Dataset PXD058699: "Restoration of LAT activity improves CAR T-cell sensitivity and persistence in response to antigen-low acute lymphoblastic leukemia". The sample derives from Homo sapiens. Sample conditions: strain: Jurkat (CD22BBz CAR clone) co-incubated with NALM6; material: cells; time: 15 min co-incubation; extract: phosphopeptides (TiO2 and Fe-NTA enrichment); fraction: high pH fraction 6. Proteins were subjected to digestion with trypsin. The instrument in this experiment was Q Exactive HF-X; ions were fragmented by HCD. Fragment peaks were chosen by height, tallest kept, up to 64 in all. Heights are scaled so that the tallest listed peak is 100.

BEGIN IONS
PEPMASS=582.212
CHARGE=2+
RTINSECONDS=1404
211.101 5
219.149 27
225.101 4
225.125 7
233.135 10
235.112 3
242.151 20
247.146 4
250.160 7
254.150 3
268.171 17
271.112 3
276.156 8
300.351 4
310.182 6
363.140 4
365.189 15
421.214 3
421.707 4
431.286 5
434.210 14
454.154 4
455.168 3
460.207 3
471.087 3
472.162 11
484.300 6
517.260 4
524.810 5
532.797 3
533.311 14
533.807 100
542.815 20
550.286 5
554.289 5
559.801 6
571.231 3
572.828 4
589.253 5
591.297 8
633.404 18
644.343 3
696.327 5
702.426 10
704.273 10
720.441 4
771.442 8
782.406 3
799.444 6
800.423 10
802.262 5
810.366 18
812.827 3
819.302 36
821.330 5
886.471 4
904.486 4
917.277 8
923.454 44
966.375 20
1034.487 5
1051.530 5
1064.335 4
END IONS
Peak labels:
m/z 276.156: y2
m/z 802.262: y6
m/z 917.277: y7
m/z 1064.335: y8
m/z 247.146: b2
m/z 460.207: y4-H3PO4
m/z 589.253: y5-H3PO4
m/z 704.273: y6-H3PO4
m/z 819.302: y7-H3PO4
m/z 966.375: y8-H3PO4
m/z 219.149: a2
Rank 1: VFDDES(ph)DEK
Confidence: 0.99
Formula: C45H67N10O24P; Calculated monoisotopic mass: 1162.4067 Da; Intensity explained: 21%; Bonds covered: 4 of 8; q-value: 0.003; From protein: 17S U2 SnRNP complex component HTATSF1 (HTATSF1, O43719); Observed mass: 1162.409 Da